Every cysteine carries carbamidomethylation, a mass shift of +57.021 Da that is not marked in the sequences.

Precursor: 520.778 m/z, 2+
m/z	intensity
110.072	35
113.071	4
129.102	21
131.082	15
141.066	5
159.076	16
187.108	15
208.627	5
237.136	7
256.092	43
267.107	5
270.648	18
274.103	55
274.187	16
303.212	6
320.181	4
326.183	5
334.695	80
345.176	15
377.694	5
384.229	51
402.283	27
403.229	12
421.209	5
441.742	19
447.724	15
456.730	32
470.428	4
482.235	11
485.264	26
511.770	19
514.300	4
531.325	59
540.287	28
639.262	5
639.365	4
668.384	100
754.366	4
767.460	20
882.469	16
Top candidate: ASDVHEVRK (very strong, 99%)
Modifications: none
Molecular formula: C43H73N15O15
Explained intensity: 73%
Source protein: Pyruvate kinase PKM (PKM, P14618)
Protein positions: 248-256
Species: Homo sapiens
Precursor neutral mass: 1039.541 Da
Order not shown by the fragments: none
Annotated peaks: 110.072 -> imm. H; 129.102 -> y1-H2O; 131.082 -> a2; 141.066 -> b2-H2O; 159.076 -> b2; 237.136 -> VH internal; 256.092 -> b3-H2O; 267.107 -> HE internal; 274.103 -> b3; 303.212 -> y2; 326.183 -> y5-NH3++; 334.695 -> y5++; 384.229 -> y6++; 402.283 -> y3; 441.742 -> y7++; 447.724 -> b8++; 485.264 -> y8++; 511.770 -> p-H2O++; 514.300 -> y4-NH3; 531.325 -> y4; 668.384 -> y5

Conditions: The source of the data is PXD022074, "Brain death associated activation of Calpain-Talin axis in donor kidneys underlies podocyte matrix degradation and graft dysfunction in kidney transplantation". Source species: Homo sapiens. The sample: run type: fraction series; material: kidney cortex biopsy, pooled; fraction: gel slice 12. Proteolysis: trypsin. Measured on Q Exactive HF.